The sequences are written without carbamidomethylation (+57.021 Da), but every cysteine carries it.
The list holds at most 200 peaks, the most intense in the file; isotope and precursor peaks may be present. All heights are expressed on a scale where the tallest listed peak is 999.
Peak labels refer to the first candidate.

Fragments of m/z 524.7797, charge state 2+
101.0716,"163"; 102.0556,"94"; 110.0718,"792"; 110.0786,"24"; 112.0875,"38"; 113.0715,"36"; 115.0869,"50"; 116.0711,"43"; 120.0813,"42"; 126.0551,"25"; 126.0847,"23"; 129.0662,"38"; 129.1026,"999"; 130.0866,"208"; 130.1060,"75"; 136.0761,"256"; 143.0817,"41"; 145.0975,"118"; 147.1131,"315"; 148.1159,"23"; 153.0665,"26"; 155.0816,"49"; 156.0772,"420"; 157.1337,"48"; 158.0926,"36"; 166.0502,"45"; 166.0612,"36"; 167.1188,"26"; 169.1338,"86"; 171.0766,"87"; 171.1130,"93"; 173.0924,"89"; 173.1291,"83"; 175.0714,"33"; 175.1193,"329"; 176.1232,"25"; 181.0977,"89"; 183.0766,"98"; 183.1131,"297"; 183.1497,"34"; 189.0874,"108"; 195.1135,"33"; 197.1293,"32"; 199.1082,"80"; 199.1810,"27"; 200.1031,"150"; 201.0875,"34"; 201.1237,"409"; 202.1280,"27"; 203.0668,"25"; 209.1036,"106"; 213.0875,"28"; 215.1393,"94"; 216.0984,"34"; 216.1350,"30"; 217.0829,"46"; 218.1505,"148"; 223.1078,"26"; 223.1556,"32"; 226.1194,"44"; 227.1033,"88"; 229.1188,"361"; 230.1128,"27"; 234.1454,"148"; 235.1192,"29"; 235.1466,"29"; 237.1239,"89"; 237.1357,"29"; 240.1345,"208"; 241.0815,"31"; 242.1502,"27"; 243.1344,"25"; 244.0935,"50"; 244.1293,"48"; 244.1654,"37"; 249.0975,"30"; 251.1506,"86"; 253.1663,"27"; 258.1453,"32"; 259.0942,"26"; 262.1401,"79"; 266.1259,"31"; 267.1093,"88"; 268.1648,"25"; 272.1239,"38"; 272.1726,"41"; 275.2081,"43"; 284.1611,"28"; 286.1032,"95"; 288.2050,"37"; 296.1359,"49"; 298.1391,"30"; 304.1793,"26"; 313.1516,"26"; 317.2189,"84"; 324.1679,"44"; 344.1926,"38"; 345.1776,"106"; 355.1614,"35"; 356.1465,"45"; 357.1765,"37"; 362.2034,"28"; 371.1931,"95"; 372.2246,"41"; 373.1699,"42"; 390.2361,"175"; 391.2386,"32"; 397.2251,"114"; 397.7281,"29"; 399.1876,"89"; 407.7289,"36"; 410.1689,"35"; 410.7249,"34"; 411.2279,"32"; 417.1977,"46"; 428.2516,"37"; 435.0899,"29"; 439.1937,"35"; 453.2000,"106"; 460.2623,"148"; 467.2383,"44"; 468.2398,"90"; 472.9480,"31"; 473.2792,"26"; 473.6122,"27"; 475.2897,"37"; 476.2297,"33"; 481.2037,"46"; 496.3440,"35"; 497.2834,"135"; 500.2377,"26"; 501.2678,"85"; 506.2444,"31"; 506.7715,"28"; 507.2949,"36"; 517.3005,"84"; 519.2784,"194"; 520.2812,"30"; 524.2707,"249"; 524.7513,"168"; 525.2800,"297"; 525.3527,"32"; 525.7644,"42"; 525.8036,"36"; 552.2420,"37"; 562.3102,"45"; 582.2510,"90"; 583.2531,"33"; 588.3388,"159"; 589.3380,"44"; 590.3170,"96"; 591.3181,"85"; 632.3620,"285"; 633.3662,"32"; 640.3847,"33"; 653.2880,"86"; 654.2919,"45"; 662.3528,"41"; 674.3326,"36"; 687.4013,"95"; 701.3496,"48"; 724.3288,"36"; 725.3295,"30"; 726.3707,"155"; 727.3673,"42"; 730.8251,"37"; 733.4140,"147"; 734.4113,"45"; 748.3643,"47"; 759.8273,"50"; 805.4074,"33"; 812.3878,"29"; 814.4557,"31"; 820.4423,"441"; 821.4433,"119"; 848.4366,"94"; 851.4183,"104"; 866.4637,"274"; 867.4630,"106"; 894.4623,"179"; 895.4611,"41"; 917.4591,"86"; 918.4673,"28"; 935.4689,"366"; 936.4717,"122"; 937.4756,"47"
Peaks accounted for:
| m/z | ion |
|---|---|
| 147.1131 | y(1) +K |
| 262.1401 | y(2) +D |
| 390.2361 | y(3) +K |
| 519.2784 | y(4) +E |
| 632.3620 | y(5) +L |
| 733.4140 | y(6) +T |
| 820.4423 | y(7) +S |
| 410.7249 | y(7) 2+ |
| 935.4689 | y(8) +D |
| 468.2398 | y(8) 2+ |
| 229.1188 | b(2) +LD |
| 417.1977 | b(4) +ST |
| 129.1026 | y(1)-H2O |
| 130.0866 | y(1)-NH3 |
| 244.1293 | y(2)-H2O |
| 372.2246 | y(3)-H2O |
| 501.2678 | y(4)-H2O |
| 917.4591 | y(8)-H2O |
| 298.1391 | b(3)-H2O |
| 399.1876 | b(4)-H2O |
| 201.1237 | a(2) |
| 355.1614 | internal EKD-H2O |
| 373.1699 | internal EKD |
| 102.0556 | E immonium |
| 130.1060 | y(1)-H2O isotope |
| 148.1159 | y(1) isotope |
| 202.1280 | a(2) isotope |
| 391.2386 | y(3) isotope |
| 411.2279 | y(7) 2+ isotope |
| 520.2812 | y(4) isotope |
| 633.3662 | y(5) isotope |
| 734.4113 | y(6) isotope |
| 821.4433 | y(7) isotope |
| 918.4673 | y(8)-H2O isotope |
| 936.4717 | y(8) isotope |
| 937.4756 | y(8) 2nd isotope |
Leading candidate: LDSTLEKDK (confidence 99%)
Mods: none | Calculated monoisotopic mass: 1047.5448 Da | Precursor mass error: +0.0 ppm | Explained intensity: 32% | Backbone bonds with an ion: 8 of 8 | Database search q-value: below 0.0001 | Protein match: Mitochondrial inner membrane m-AAA protease component AFG3L2 (AFG3L2, Q9Y4W6) | Residues: 496-504 | Species: Homo sapiens

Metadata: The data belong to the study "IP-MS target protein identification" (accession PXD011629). Conditions of this sample: material: SDS-PAGE gel band of immunoprecipitate; treatment: immunoprecipitation with monoclonal antibody; extract: antibody pull-down, in-gel digest. The digest was prepared with trypsin. Peptides were fragmented with HCD.